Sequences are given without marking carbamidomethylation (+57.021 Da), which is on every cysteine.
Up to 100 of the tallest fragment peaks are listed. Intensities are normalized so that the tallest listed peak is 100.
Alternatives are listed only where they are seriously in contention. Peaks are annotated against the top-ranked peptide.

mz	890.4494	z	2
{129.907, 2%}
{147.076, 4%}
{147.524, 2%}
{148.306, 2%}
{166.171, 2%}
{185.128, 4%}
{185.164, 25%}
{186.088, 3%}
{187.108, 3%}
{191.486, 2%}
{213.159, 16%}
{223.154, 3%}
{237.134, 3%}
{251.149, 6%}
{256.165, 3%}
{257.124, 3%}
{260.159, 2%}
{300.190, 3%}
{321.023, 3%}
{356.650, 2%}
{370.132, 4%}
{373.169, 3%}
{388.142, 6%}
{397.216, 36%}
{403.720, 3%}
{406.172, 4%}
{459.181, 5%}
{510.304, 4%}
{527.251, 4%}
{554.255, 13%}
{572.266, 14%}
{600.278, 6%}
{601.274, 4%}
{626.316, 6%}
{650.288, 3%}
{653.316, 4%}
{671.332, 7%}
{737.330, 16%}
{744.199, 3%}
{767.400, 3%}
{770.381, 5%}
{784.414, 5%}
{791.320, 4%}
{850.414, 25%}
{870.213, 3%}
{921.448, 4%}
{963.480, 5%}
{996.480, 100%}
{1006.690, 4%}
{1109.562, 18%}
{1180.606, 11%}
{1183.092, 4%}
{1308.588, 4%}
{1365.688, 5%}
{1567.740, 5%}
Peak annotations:
* 147.076 = y1
* 185.128 = int(AL)
* 185.164 = a2
* 186.088 = int(GQ)
* 187.108 = int(VS)
* 213.159 = b2
* 223.154 = int(IH-CO)
* 251.149 = int(IH)
* 257.124 = int(GQA)
* 260.159 = y2
* 300.190 = b3
* 397.216 = y3
* 510.304 = y4
* 653.316 = b7-H2O
* 671.332 = b7
* 737.330 = int(PEMEIH)
* 767.400 = b8-NH3
* 770.381 = y6
* 784.414 = b8
* 996.480 = y8
* 1109.562 = y9
* 1180.606 = y10
* 1365.688 = y12
* 1567.740 = y14
Likeliest peptide: LVSDGQALPEMEIHLQ (confidence 0.99)
PTMs: none; Formula: C77H126N20O26S; Share of listed intensity explained: 66%; Cleavages seen: 11 of 15; Source protein: Heat shock protein 75 kDa, mitochondrial (TRAP1, Q12931); Species: Homo sapiens; Precursor neutral mass: 1778.884 Da; Order not fixed by the main ion series: L1-V2, G5-Q6, P9-E10, M11-E12

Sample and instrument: Taxonomy: Homo sapiens. The sample: strain: K562; treatment: none (nuclear proteome); extract: nuclear extract, FASP digest; method: label-free, SAX fractionation; fraction: SAX pH 4. Frag. method: HCD.